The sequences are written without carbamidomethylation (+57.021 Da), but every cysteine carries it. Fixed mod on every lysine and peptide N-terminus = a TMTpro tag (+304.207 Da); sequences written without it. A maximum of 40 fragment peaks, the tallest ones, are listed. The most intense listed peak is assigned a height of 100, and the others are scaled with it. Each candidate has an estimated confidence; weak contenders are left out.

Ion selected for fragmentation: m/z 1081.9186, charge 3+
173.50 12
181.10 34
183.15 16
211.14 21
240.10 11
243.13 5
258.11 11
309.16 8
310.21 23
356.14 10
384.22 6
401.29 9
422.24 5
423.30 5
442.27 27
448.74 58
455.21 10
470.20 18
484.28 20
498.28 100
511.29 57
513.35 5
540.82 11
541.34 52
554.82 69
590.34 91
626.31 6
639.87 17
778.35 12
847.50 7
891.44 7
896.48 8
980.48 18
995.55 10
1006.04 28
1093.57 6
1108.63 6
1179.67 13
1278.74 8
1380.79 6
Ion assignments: b1 +H 442.27, b2 +V 541.34, b4 2+ +PE 384.22, b5 +E 896.48, b5 2+ 448.74, b6 +V 995.55, b6 2+ 498.28, b7 +L 1108.63, b7 2+ 554.82, b8 +A 1179.67, b8 2+ 590.34, b9 +V 1278.74, b9 2+ 639.87, y6-CH4SO 511.29, y7-CH4SO 626.31, y10-CH4SO 980.48, y11-CH4SO 1093.57, a2 513.35, PI-CO internal 183.15, PI internal 211.14, EQ-H2O internal 240.10, LE internal 243.13, EQ internal 258.11, PIV internal 310.21, PEE internal 356.14, PIVL internal 423.30, VPEE internal 455.21, PAWD internal 470.20
Interpretation: HVPEEVLAVLEQEPIVLPAWDPM(+15.99)GALA
How sure: 90%
Modifications: oxidation on M23; Formula: C143[13C]7H236N32[15N]2O43S; Calculated monoisotopic mass: 3242.7222 Da; Mass error: +3.6 ppm; Explained intensity: 81%; From protein: Bleomycin hydrolase (Blmh, P70645); Location: 428-454; Protein's organism: Rattus norvegicus

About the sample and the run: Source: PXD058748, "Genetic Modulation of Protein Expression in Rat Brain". Sample from Rattus norvegicus. The digest was prepared with trypsin. The fragmentation method was HCD, and the measurements were made on Orbitrap Fusion.